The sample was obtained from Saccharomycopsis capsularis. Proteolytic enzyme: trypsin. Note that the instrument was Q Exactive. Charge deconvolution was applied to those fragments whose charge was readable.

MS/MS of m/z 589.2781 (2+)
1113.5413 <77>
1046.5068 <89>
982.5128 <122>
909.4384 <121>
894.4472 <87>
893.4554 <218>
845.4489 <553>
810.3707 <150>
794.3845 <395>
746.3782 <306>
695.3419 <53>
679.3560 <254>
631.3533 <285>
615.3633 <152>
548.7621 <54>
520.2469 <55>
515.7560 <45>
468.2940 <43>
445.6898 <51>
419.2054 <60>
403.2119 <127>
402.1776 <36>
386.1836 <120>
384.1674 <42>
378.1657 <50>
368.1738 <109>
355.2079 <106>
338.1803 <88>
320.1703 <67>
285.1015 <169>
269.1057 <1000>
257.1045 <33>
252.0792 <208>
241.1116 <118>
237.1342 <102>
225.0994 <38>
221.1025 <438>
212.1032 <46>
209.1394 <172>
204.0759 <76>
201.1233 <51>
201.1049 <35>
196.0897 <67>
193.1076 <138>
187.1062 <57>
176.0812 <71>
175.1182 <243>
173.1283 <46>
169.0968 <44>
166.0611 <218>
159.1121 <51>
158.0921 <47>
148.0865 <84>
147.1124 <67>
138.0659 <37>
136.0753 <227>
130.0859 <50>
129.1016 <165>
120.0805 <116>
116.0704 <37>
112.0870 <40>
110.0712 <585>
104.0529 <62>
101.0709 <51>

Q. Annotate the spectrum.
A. imm H (110.0712); b2-CH4SO (221.1025); y6 (794.3845); y5 (679.3560); y1 (175.1182); imm Y (136.0753); y7 (893.4554); b2 (285.1015); y3 (403.2119); y3-NH3 (386.1836); b3-CH4SO (320.1703); imm M (104.0529); internal VDY (378.1657); y1-NH3 (158.0921); y8++ (515.7560); b3 (384.1674); imm R-NH3 (112.0870); a2 (257.1045)

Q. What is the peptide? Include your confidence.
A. {"M[Oxidation]HVDYIPMR": "85%", "MHVDYIPM[Oxidation]R": "10%"}
These differ only in where the modification sits.

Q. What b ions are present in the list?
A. b2 and b3.

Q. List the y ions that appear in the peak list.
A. y1, y3, y5, y6, y7 and y8.

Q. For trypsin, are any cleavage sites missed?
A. None present.

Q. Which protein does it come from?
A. hydroxyacylglutathione hydrolase (DASC09_052520, A0AAV5QU57, Saccharomycopsis crataegensis), residues 24 to 32.